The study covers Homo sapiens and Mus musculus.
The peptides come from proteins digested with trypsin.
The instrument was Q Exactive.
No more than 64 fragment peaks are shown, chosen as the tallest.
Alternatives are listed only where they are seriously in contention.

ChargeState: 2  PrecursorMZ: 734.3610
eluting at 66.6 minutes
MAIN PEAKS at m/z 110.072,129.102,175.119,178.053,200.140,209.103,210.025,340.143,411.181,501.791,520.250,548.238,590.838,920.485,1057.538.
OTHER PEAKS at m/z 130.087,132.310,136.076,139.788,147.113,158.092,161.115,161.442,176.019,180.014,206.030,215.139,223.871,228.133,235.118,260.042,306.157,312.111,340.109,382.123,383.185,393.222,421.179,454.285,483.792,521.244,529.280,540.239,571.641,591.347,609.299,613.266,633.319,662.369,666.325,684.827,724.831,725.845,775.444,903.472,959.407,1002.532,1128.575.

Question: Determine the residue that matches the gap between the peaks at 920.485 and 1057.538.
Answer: Here the gap is 137.053, a match for histidine (H) with its residue mass of 137.059.

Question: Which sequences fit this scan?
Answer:
1. VCHAHPTLSEAFR	99%

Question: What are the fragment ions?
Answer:
| m/z | ion |
|---|---|
| 110.072 | H immonium |
| 158.092 | y1-NH3+ |
| 175.119 | y1+ |
| 209.103 | HA internal |
| 215.139 | TL internal |
| 235.118 | HP internal |
| 306.157 | AHP internal |
| 312.111 | CHA internal |
| 340.143 | b3+ |
| 383.185 | a4+ |
| 393.222 | y3+ |
| 411.181 | b4+ |
| 529.280 | y9++ |
| 548.238 | b5+ |
| 609.299 | y5+ |
| 633.319 | y11++ |
| 684.827 | y12++ |
| 725.845 | p-NH3++ |
| 920.485 | y8+ |
| 1057.538 | y9+ |
| 1128.575 | y10+ |

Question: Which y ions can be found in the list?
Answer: y1, y3, y5, y8, y9, y10, y11 and y12.

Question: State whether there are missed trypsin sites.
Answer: Count: 0.

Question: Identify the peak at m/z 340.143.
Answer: The annotation at m/z 340.143 is b3+, which stands for the first 3 residues (VCH), charge 1+.